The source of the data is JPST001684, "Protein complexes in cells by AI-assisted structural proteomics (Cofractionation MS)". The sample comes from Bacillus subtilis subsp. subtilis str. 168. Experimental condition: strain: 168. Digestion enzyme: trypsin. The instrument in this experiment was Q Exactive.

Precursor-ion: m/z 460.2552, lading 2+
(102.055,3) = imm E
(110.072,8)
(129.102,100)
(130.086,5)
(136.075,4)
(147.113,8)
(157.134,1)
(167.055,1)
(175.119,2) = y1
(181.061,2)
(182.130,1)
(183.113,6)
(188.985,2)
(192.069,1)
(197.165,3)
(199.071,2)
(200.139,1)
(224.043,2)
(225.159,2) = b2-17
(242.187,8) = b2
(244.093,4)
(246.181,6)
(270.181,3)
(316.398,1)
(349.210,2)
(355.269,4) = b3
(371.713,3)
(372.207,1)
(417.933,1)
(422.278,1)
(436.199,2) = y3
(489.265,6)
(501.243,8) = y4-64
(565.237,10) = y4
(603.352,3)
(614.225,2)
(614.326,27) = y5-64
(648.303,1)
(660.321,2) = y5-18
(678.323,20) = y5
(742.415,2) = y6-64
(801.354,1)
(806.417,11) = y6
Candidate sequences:
1) IKIENM(+15.99)R 0.99
Matched intensity: 36% | Bonds covered: 5 of 6 | Protein: Protein YloV (yloV, O34751) | Protein positions: 307-313 | Protein's organism: Bacillus subtilis | Order not shown by the fragments: N5-M6